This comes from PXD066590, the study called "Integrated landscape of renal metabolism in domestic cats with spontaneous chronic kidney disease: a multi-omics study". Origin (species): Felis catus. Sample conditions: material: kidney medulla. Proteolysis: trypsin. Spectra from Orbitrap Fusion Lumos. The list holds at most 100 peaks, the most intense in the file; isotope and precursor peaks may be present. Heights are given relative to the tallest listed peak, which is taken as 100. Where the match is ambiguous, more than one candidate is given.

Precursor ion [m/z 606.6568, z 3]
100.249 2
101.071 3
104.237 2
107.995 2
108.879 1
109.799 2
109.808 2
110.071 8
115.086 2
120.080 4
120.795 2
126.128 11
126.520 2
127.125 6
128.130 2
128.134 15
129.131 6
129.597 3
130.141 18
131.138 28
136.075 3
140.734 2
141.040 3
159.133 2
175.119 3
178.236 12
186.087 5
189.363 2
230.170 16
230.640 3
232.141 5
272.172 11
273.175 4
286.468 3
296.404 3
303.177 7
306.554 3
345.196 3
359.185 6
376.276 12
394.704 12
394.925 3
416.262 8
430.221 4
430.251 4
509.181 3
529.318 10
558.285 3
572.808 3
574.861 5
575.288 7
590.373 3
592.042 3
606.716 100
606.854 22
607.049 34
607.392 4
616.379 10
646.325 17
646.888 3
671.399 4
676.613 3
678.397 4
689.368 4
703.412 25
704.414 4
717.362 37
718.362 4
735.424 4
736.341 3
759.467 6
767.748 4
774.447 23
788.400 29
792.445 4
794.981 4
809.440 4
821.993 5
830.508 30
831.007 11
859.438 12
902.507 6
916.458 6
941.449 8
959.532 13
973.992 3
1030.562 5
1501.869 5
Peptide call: (tmt)-TEDAAAAGQASSLLAGR - 99%
PTMs: a TMT 6/10/11-plex tag on the N-terminus
Formula: C72[13C]4H129N22[15N]O28
Calculated mass: 1816.9482 Da
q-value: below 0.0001
Protein match: Thrombospondin-like N-terminal domain-containing protein (COL18A1, A0ABI7ZPG2)
Protein's organism: Felis catus
Ion assignments: 175.12 y1, 232.14 y2, 303.18 y3, 416.26 y4, 616.38 y6, 703.41 y7, 774.45 y8, 902.51 y9, 959.53 y10, 1030.56 y11, 575.29 b3, 646.33 b4, 717.36 b5, 788.40 b6, 859.44 b7, 916.46 b8, 689.37 a5, 186.09 internal GQ, 101.07 Imm-Q, 230.17 cleaved tag, 126.13 reporter, 127.13 reporter, 128.13 reporter, 128.13 reporter, 129.13 reporter, 130.14 reporter, 131.14 reporter, 704.41 y7 M+1, 718.36 b5 M+1